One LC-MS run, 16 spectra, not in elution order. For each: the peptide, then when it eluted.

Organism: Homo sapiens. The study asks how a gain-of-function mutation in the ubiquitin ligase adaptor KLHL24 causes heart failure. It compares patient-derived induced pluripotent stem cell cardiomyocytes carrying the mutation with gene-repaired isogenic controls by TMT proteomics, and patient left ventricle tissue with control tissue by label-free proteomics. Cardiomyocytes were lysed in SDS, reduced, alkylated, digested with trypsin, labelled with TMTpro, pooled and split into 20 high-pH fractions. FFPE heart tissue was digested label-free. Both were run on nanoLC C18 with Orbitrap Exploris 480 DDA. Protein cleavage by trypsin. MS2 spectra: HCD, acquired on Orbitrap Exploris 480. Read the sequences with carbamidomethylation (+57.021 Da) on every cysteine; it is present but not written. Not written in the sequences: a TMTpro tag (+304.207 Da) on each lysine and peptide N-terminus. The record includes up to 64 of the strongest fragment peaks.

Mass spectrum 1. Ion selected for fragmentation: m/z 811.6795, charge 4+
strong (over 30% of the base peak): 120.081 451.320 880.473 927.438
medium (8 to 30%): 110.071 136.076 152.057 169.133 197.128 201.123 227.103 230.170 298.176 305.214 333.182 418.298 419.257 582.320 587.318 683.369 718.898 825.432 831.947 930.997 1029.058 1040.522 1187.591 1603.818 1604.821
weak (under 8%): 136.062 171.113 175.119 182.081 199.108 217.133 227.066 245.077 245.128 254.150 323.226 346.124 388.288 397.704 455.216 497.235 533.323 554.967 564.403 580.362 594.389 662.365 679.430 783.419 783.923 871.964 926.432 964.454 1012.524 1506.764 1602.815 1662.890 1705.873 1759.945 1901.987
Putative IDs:
* NYTEDIFPVTPPELEETIRDEK [99%]
Marked peaks: {"927.438": "b5", "120.081": "immonium F", "880.473": "y12++", "451.320": "y1", "169.133": "int(PV-CO)", "1040.522": "b6", "831.947": "y11++", "197.128": "int(PV)", "582.320": "b2", "930.997": "y13++", "136.076": "immonium Y", "683.369": "b3", "419.257": "b1", "298.176": "int(PVT)", "1187.591": "b7", "305.214": "cleaved tag", "587.318": "y12+++", "1029.058": "y15++", "201.123": "int(VT)", "227.103": "int(PE)", "718.898": "y9++", "245.077": "int(ED)", "346.124": "int(TED)", "1662.890": "y11", "171.113": "int(TP-CO)", "554.967": "y11+++", "1759.945": "y12", "199.108": "int(TP)", "871.964": "y12-NH3++", "245.128": "int(FP)", "580.362": "y2", "1012.524": "a6", "227.066": "int(ED-H2O)", "783.923": "y10++ iso1", "217.133": "int(FP-CO)", "783.419": "y10++"}
tR = 122.8 min

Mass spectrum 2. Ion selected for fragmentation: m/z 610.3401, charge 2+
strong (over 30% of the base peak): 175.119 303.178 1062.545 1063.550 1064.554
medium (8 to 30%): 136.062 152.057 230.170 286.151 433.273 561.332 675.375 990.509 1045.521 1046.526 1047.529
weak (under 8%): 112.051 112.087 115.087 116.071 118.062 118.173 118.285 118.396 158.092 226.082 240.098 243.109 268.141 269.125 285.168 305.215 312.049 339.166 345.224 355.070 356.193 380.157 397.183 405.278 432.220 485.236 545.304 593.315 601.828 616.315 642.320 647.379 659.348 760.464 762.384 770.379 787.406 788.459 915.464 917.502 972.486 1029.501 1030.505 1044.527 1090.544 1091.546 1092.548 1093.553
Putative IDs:
* QQNLEQR [99%]
Marked peaks: {"303.178": "y2", "175.119": "y1", "675.375": "b3", "433.273": "b1", "286.151": "y2-NH3", "561.332": "b2", "917.502": "b5", "788.459": "b4", "158.092": "y1-NH3", "787.406": "y6", "112.087": "immonium R-NH3", "642.320": "y5-NH3", "305.215": "cleaved tag", "659.348": "y5", "405.278": "a1", "545.304": "y4", "770.379": "y6-NH3", "760.464": "a4", "647.379": "a3", "432.220": "y3", "285.168": "y2-H2O", "485.236": "int(QNLE)", "356.193": "int(QNL)", "601.828": "precursor-NH3++"}
tR = 42.9 min

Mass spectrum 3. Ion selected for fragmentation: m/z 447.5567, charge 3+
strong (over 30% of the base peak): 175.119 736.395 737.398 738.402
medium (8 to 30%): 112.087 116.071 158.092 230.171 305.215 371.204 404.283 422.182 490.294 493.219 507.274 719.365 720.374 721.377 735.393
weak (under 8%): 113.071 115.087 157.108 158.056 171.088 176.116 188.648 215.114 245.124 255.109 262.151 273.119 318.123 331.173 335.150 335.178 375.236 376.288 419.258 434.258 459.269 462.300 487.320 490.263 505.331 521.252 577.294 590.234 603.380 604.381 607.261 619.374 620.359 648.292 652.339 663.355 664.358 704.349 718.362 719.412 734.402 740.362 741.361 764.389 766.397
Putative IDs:
* VTNDNASCR [99%]
Marked peaks: {"175.119": "y1", "404.283": "b1", "158.092": "y1-NH3", "305.215": "cleaved tag", "112.087": "immonium R-NH3", "422.182": "y3", "493.219": "y4", "376.288": "a1", "335.150": "y2", "273.119": "int(NAS)", "505.331": "b2", "607.261": "y5", "318.123": "y2-NH3", "487.320": "b2-H2O", "619.374": "b3", "157.108": "y1-H2O", "734.402": "b4", "255.109": "int(NAS-H2O)", "590.234": "y5-NH3"}
tR = 40.9 min

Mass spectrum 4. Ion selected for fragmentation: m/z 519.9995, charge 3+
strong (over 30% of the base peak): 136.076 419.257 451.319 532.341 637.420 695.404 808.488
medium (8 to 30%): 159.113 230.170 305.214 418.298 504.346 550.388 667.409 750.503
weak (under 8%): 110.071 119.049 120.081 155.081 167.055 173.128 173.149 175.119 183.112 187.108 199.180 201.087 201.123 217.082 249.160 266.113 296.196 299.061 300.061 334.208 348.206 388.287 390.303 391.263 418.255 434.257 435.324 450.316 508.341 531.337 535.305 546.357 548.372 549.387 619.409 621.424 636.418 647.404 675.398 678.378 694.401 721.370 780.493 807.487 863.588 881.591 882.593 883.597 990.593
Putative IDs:
* NLYIISVK [99%]
Marked peaks: {"695.404": "b3", "532.341": "b2", "136.076": "immonium Y", "451.319": "y1", "419.257": "b1", "637.420": "y3", "808.488": "b4", "550.388": "y2", "667.409": "a3", "504.346": "a2", "159.113": "int(SV-CO)", "750.503": "y4", "305.214": "cleaved tag", "780.493": "a4", "201.123": "int(IS)", "173.128": "int(IS-CO)", "990.593": "b6-H2O", "619.409": "y3-H2O", "391.263": "a1", "183.112": "int(IS-H2O)", "187.108": "int(SV)", "863.588": "y5", "678.378": "b3-NH3"}
tR = 107.1 min

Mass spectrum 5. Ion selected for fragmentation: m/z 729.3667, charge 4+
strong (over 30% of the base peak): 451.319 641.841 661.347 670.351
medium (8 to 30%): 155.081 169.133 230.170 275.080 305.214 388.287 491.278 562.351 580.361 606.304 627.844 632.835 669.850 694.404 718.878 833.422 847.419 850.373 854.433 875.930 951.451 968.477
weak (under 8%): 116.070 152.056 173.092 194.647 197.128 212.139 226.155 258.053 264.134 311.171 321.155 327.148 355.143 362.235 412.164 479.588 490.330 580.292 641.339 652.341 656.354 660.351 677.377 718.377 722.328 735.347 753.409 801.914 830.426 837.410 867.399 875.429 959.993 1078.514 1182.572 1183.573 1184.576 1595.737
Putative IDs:
* GEDEDKGPPCGPVNCNEK [99%]
Marked peaks: {"670.351": "b7++", "451.319": "y1", "641.841": "b6++", "661.347": "b7-H2O++", "875.930": "b11++", "580.361": "y2", "305.214": "cleaved tag", "694.404": "y3", "606.304": "b3", "850.373": "b5", "718.878": "b8++", "169.133": "int(PV-CO)", "155.081": "int(GP)", "847.419": "b10++", "854.433": "y4", "968.477": "y5", "632.835": "b6-H2O++", "275.080": "int(NC)", "562.351": "y2-H2O", "951.451": "y5-NH3", "491.278": "b2", "677.377": "y3-NH3", "412.164": "int(GPPC)", "735.347": "b4", "197.128": "int(PV)", "355.143": "int(PPC)", "311.171": "int(PVN)", "362.235": "b1", "490.330": "int(KG)", "837.410": "y4-NH3"}
tR = 68.6 min

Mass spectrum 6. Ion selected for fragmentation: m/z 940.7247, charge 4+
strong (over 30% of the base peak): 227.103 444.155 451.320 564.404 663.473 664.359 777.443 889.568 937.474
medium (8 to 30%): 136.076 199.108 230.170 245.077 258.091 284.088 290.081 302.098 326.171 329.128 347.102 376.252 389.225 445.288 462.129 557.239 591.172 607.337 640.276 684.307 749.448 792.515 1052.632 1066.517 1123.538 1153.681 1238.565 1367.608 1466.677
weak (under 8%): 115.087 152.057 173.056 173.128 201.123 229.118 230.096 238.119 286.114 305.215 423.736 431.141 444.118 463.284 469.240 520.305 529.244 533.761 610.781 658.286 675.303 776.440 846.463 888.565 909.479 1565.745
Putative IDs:
* ASGSGLCEGDEVVSINGNPCADLTYPEVIK [99%]
Marked peaks: {"889.568": "y5", "777.443": "b6", "451.320": "y1", "564.404": "y2", "444.155": "int(PCAD)", "227.103": "int(PE)", "664.359": "b5", "937.474": "b7", "663.473": "y3", "136.076": "immonium Y", "1367.608": "b11", "1066.517": "b8", "326.171": "int(PEV)", "462.129": "int(CEGD)", "445.288": "y5++", "258.091": "int(PC)", "376.252": "b1", "199.108": "int(PE-CO)", "607.337": "b4", "1052.632": "y6", "302.098": "int(EGD)", "1238.565": "b10", "290.081": "int(CE)", "1466.677": "b12", "329.128": "int(PCA)", "347.102": "int(CEG)", "792.515": "y4", "245.077": "int(DE)", "749.448": "a6", "1123.538": "b9", "284.088": "int(EGD-H2O)", "1153.681": "y7", "557.239": "int(PCADL)", "1565.745": "b13", "201.123": "int(SI)", "305.215": "cleaved tag", "463.284": "b2", "230.096": "int(PC-CO)", "173.056": "int(GD)", "520.305": "b3", "431.141": "int(EGDE)", "286.114": "int(NGN)", "173.128": "int(SI-CO)", "909.479": "a7", "229.118": "int(EV)", "658.286": "int(PCADLT)"}
tR = 113.3 min

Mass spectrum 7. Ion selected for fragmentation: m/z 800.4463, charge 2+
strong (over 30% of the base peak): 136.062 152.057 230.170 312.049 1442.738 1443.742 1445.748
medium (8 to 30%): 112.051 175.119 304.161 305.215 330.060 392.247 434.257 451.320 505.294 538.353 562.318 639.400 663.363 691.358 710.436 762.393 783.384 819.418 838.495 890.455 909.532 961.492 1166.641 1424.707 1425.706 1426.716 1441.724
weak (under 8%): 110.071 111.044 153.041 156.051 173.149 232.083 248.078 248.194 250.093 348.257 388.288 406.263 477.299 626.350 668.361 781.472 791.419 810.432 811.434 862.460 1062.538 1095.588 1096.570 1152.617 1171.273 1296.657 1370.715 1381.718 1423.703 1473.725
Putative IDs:
* EAGEAGAATSK [99%]
Marked peaks: {"434.257": "b1", "691.358": "b4", "305.215": "cleaved tag", "890.455": "b7", "451.320": "y1", "819.418": "b6", "639.400": "y3", "538.353": "y2", "505.294": "b2", "762.393": "b5", "710.436": "y4", "961.492": "b8", "909.532": "y7", "838.495": "y6", "562.318": "b3", "663.363": "a4", "1166.641": "y10", "406.263": "a1", "1095.588": "y9", "1062.538": "b9", "791.419": "a6", "862.460": "a7", "781.472": "y5", "477.299": "a2"}
tR = 55.6 min

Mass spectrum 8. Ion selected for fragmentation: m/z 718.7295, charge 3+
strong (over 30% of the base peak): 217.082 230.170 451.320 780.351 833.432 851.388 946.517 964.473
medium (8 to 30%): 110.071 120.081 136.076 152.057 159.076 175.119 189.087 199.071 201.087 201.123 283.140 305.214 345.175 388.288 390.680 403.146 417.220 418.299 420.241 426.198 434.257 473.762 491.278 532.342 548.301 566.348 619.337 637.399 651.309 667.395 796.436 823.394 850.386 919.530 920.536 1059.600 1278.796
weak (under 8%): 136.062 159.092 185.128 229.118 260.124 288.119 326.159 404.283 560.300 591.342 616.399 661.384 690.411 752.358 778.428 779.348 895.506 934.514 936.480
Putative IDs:
* INEGDLIAEVETDK [99%]
Marked peaks: {"833.432": "b5", "451.320": "y1", "946.517": "b6", "305.214": "cleaved tag", "667.395": "y3", "418.299": "b1", "566.348": "y2", "796.436": "y4", "532.342": "b2", "1059.600": "b7", "548.301": "y7++", "895.506": "y5", "661.384": "b3", "778.428": "y4-H2O"}
tR = 111.0 min

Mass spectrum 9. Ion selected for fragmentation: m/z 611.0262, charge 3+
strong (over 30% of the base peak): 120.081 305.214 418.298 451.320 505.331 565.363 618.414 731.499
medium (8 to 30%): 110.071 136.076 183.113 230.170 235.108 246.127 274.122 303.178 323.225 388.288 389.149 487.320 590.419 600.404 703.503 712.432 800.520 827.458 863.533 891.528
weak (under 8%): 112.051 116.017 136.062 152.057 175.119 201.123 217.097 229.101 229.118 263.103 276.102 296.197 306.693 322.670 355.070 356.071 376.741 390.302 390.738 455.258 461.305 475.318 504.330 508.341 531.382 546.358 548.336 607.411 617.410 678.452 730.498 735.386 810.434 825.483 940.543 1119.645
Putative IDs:
* LSLLCIDFNK [99%]
Marked peaks: {"618.414": "b3", "120.081": "immonium F", "731.499": "b4", "505.331": "b2", "451.320": "y1", "565.363": "y2", "418.298": "b1", "305.214": "cleaved tag", "246.127": "int(LC-CO)", "712.432": "y3", "891.528": "b5", "827.458": "y4", "600.404": "b3-H2O", "235.108": "int(DF-CO)", "590.419": "a3", "487.320": "b2-H2O", "389.149": "int(CID)", "274.122": "int(LC)", "183.113": "int(SL-H2O)", "703.503": "a4", "863.533": "a5", "390.302": "a1", "548.336": "y2-NH3", "229.118": "int(ID)", "201.123": "int(SL)", "1119.645": "b7", "263.103": "int(DF)", "940.543": "y5", "810.434": "y4-NH3"}
tR = 128.1 min

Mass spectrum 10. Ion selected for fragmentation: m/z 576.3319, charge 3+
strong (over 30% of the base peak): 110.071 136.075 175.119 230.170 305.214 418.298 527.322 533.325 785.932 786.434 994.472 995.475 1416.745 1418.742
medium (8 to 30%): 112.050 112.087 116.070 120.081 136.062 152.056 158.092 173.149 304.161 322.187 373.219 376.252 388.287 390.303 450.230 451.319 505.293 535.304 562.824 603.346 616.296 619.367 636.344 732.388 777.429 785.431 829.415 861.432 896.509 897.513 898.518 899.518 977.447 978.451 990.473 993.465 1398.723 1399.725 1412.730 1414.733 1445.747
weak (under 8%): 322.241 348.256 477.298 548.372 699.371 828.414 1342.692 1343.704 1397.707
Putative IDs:
* KEEELVSER [99%]
Marked peaks: {"175.119": "y1", "305.214": "cleaved tag", "158.092": "y1-NH3", "562.824": "b4++", "603.346": "y5", "732.388": "y6", "112.087": "immonium R-NH3", "619.367": "b5++", "861.432": "y7", "304.161": "y2", "990.473": "y8"}
tR = 66.5 min

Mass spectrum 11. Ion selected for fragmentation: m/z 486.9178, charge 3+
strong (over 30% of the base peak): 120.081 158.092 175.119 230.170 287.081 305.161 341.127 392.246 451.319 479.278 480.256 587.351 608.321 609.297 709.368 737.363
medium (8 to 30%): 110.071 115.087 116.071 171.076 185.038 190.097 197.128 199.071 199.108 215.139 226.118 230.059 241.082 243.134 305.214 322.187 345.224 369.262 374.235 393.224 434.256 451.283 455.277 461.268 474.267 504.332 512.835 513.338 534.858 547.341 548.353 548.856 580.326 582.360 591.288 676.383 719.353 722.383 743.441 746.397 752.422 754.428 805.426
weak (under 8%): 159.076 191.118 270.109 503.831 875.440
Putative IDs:
* SSEEIESAFR [99%]
Marked peaks: {"737.363": "b4", "609.297": "y5", "608.321": "b3", "175.119": "y1", "480.256": "y4", "120.081": "immonium F", "479.278": "b2", "709.368": "a4", "305.161": "y2-NH3", "392.246": "b1", "158.092": "y1-NH3", "722.383": "y6", "305.214": "cleaved tag", "591.288": "y5-H2O", "580.326": "a3", "461.268": "b2-H2O", "393.224": "y3", "322.187": "y2", "215.139": "int(EI-CO)", "243.134": "int(EI)", "451.283": "a2", "719.353": "b4-H2O", "159.076": "int(SA)"}
tR = 79.8 min

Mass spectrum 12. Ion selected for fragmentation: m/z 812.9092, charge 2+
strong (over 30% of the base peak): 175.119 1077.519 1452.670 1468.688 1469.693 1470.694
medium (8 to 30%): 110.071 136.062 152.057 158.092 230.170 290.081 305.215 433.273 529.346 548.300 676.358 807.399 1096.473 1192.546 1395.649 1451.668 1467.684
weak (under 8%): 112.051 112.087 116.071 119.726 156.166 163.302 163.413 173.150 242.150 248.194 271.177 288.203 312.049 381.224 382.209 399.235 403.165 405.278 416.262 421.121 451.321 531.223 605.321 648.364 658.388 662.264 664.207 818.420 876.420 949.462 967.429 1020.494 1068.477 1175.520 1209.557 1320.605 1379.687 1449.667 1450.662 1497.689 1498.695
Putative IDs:
* QDGAMCELQIR [99%]
Marked peaks: {"1077.519": "y9", "175.119": "y1", "529.346": "y4", "676.358": "b4", "807.399": "b5", "1096.473": "b7", "1192.546": "y10", "548.300": "b2", "433.273": "b1", "305.215": "cleaved tag", "158.092": "y1-NH3", "288.203": "y2", "967.429": "b6", "271.177": "y2-NH3", "605.321": "b3", "416.262": "y3", "1209.557": "b8", "818.420": "y6", "405.278": "a1", "949.462": "y7", "658.388": "y5", "403.165": "int(CEL)", "648.364": "a4", "531.223": "int(CELQ)", "421.121": "int(MCE)", "1175.520": "y10-NH3", "112.087": "immonium R-NH3", "399.235": "y3-NH3", "1020.494": "y8", "1068.477": "a7"}
tR = 81.2 min

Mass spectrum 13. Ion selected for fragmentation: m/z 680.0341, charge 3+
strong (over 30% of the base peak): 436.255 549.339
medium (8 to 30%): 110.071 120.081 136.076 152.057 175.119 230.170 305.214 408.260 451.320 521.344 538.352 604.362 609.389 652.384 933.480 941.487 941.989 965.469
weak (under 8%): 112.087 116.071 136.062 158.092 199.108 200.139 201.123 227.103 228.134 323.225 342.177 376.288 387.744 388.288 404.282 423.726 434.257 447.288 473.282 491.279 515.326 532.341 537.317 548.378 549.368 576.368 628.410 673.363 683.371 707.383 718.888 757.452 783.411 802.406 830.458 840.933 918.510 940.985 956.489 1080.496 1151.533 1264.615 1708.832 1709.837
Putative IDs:
* ARLELADYEAENLAR [99%]
Marked peaks: {"305.214": "cleaved tag", "175.119": "y1", "965.469": "y8", "136.076": "immonium Y", "537.317": "b7++", "673.363": "y6", "323.225": "b3++", "683.371": "b9++", "757.452": "b4-NH3", "718.888": "b10++", "1151.533": "y10", "473.282": "y4", "783.411": "b11++", "158.092": "y1-NH3", "1080.496": "y9", "1264.615": "y11", "112.087": "immonium R-NH3", "387.744": "b4++", "628.410": "b3-NH3", "802.406": "y7", "515.326": "b2-NH3"}
tR = 90.2 min

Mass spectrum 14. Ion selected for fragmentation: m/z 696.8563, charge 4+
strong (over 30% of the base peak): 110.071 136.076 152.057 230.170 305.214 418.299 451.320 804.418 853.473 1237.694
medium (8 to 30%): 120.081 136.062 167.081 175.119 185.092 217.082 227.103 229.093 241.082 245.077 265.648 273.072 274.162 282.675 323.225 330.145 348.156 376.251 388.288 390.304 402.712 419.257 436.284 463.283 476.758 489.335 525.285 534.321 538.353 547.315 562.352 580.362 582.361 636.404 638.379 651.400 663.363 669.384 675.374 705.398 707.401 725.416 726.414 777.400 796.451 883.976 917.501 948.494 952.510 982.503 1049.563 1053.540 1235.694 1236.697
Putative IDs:
* NQQEIPSYLNDEPPEGSMK [99%]
Marked peaks: {"451.320": "y1", "804.418": "b4", "305.214": "cleaved tag", "136.076": "immonium Y", "525.285": "y7++", "917.501": "b5", "419.257": "b1", "547.315": "b2", "726.414": "y4", "675.374": "b3", "1049.563": "y7", "582.361": "y2", "952.510": "y6", "476.758": "y6++", "330.145": "int(PSY-H2O)", "348.156": "int(PSY)"}
tR = 92.9 min

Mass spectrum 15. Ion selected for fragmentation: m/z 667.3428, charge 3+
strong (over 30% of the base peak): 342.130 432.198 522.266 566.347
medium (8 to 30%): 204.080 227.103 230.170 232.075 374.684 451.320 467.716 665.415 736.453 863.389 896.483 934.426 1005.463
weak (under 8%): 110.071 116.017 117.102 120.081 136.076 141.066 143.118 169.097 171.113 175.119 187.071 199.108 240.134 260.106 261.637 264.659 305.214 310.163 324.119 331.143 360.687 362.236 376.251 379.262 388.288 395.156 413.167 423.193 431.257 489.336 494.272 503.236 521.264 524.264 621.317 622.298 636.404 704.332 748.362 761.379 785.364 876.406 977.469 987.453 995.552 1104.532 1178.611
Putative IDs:
* GCPEDAAVCAVDK [99%]
Marked peaks: {"522.266": "b2", "566.347": "y2", "342.130": "int(PED)", "863.389": "b5", "451.320": "y1", "1005.463": "b7", "665.415": "y3", "934.426": "b6", "736.453": "y4", "227.103": "int(PE)", "204.080": "int(CA-CO)", "232.075": "int(CA)", "896.483": "y5", "305.214": "cleaved tag", "494.272": "a2", "748.362": "b4", "324.119": "int(PED-H2O)", "413.167": "int(PEDA)", "331.143": "int(AVC)", "362.236": "b1", "1104.532": "b8", "143.118": "int(AV-CO)", "199.108": "int(PE-CO)", "977.469": "a7", "260.106": "int(VC)", "187.071": "int(DA)", "171.113": "int(AV)", "987.453": "b7-H2O", "995.552": "y6"}
tR = 79.1 min

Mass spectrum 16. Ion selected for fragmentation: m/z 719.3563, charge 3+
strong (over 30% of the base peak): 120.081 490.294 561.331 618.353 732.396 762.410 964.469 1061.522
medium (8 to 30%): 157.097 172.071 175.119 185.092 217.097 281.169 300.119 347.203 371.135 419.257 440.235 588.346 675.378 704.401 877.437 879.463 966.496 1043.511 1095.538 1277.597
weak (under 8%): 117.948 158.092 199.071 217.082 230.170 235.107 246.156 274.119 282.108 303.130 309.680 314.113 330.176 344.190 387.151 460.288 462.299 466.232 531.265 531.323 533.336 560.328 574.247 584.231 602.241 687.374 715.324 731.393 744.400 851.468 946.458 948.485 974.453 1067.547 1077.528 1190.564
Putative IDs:
* NAAGNFSEPSDSSGAITAR [99%]
Marked peaks: {"120.081": "immonium F", "1061.522": "y11", "732.396": "b5", "490.294": "b2", "561.331": "b3", "762.410": "y8", "618.353": "b4", "964.469": "y10", "419.257": "b1", "877.437": "y9", "675.378": "y7", "175.119": "y1", "588.346": "y6", "300.119": "int(PSD)", "347.203": "y3", "157.097": "int(PS-CO)", "704.401": "a5", "879.463": "b6", "172.071": "int(GN)", "217.097": "int(FS-H2O)", "1277.597": "y13", "185.092": "int(PS)", "966.496": "b7", "1043.511": "y11-H2O", "1095.538": "b8", "460.288": "y4", "533.336": "a3", "1190.564": "y12", "531.265": "y11++", "948.485": "b7-H2O", "462.299": "a2", "199.071": "int(SE-H2O)", "282.108": "int(PSD-H2O)", "851.468": "a6", "246.156": "y2", "946.458": "y10-H2O", "744.400": "y8-H2O", "158.092": "y1-NH3", "531.323": "y5", "217.082": "int(SE)", "1067.547": "a8", "303.130": "int(SSGA)", "387.151": "int(PSDS)", "330.176": "y3-NH3", "1077.528": "b8-H2O", "235.107": "int(FS)"}
tR = 70.5 min